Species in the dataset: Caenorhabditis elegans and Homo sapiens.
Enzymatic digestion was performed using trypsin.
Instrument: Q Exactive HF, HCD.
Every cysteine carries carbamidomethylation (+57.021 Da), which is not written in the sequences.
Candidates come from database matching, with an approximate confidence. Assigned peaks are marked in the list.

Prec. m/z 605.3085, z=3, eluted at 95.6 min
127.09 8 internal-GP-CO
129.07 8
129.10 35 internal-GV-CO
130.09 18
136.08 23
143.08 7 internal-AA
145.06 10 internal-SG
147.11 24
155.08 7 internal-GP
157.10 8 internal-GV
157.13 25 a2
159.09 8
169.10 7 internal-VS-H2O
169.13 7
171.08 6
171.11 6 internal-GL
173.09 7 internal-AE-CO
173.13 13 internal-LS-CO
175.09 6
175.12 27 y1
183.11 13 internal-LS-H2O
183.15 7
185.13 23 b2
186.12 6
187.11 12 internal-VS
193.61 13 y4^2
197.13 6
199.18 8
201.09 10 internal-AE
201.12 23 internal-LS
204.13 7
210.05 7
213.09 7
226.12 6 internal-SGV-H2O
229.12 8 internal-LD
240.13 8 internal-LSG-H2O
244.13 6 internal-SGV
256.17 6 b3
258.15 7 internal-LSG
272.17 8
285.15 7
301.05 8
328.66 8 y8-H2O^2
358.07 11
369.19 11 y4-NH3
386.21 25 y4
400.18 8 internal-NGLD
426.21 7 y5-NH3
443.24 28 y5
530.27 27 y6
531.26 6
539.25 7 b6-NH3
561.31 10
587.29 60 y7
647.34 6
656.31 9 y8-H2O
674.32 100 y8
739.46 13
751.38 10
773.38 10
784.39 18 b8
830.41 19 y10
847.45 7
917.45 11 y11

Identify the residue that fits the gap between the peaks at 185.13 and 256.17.
Between the peaks lies a gap of 71.04, matching alanine (A), for which the residue mass is 71.04.

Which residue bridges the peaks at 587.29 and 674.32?
For a gap of 87.03, the match is serine (S), with residue mass 87.03.

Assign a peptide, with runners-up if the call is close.
1. LAAENGLDLSGVSGSGPGGR | confident, 99%

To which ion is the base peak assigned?
That's y8 at m/z 674.32, in other words the last 8 residues (SGSGPGGR), charge 1+.

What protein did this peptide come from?
Dihydrolipoyllysine-residue acetyltransferase component of pyruvate dehydrogenase complex, mitochondrial (dlat-1, Q19749, Caenorhabditis elegans), residues 229 to 248.

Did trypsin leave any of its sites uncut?
No site was missed.